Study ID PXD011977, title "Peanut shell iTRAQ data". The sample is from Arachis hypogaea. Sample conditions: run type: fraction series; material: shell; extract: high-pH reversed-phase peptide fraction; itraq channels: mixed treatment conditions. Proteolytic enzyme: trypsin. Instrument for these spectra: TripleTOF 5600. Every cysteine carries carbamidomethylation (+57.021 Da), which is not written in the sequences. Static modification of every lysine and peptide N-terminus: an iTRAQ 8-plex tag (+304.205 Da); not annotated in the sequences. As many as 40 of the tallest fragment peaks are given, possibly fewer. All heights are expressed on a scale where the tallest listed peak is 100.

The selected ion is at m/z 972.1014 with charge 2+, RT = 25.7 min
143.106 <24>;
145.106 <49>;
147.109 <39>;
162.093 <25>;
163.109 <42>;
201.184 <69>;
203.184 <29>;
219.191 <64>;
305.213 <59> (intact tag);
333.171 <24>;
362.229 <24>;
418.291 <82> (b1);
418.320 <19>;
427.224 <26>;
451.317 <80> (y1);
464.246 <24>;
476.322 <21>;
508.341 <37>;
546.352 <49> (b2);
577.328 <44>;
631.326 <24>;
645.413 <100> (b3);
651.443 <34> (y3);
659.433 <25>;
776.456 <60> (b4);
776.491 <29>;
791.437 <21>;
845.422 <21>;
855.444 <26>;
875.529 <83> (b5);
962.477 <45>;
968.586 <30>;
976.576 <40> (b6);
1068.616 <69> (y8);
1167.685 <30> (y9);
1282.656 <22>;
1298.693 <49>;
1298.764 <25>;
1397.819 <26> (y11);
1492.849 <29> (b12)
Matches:
1) IQVMVTTGGTSLK | 99%
Mods: only the fixed ones
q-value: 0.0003
Neutral mass: 1942.188 Da